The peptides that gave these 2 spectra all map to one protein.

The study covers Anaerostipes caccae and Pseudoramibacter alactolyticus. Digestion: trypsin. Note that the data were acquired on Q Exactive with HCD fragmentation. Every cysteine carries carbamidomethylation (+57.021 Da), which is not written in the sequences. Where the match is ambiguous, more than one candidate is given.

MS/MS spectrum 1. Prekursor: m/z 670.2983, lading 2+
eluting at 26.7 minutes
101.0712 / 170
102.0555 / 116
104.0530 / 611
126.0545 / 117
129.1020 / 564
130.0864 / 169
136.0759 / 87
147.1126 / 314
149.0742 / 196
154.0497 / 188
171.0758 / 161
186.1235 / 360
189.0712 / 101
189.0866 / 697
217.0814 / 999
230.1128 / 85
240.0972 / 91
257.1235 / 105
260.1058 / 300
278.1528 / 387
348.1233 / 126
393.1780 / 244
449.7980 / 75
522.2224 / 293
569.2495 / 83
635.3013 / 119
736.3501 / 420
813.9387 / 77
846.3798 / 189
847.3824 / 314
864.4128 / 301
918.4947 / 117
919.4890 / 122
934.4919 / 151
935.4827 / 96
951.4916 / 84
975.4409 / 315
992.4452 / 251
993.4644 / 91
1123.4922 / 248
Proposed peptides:
- SEMQQTIEDMK (99%)
Labelled peaks: 101.0712: imm Q | 102.0555: imm E | 104.0530: imm M | 129.1020: y1-H2O | 130.0864: y1-NH3 | 147.1126: y1 | 189.0866: a2 | 217.0814: b2 | 230.1128: int(QT) | 257.1235: int(QQ) | 260.1058: int(MQ) | 278.1528: y2 | 348.1233: b3 | 393.1780: y3 | 522.2224: y4 | 635.3013: y5 | 736.3501: y6 | 847.3824: y7-NH3 | 864.4128: y7 | 975.4409: y8-NH3 | 1123.4922: y9

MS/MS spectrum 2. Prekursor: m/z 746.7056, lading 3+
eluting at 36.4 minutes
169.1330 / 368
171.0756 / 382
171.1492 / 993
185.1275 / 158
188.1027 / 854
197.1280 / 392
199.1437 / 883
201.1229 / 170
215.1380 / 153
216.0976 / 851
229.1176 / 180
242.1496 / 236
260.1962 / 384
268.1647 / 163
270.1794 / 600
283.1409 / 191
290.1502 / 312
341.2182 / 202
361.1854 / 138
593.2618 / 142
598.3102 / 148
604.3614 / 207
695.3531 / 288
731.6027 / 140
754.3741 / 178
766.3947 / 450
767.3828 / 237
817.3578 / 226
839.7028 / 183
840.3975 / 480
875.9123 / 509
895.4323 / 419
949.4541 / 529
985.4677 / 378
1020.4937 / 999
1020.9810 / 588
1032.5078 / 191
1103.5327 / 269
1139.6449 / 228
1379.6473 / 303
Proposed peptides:
- VVAAFAGDKFEAHEAGCAFLK (99%)
Labelled peaks: 171.1492: a2 | 199.1437: b2 | 242.1496: int(VAA) | 260.1962: y2 | 270.1794: b3 | 290.1502: int(AAF) | 341.2182: b4 | 361.1854: int(AAFA) | 695.3531: y6 | 754.3741: y13^2+ | 766.3947: y7 | 840.3975: y15^2+ | 875.9123: y16^2+ | 895.4323: y8 | 949.4541: y17^2+ | 1020.4937: y19^2+ | 1032.5078: y9 | 1103.5327: y10 | 1379.6473: y12

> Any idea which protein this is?
Uncharacterized protein (HMP0721_1535, E6MHQ0, Pseudoramibacter alactolyticus).

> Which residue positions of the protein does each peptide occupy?
VVAAFAGDKFEAHEAGCAFLK (246-266), SEMQQTIEDMK (377-387).

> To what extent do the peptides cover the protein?
Sequence coverage is 8% (32 of 426 residues).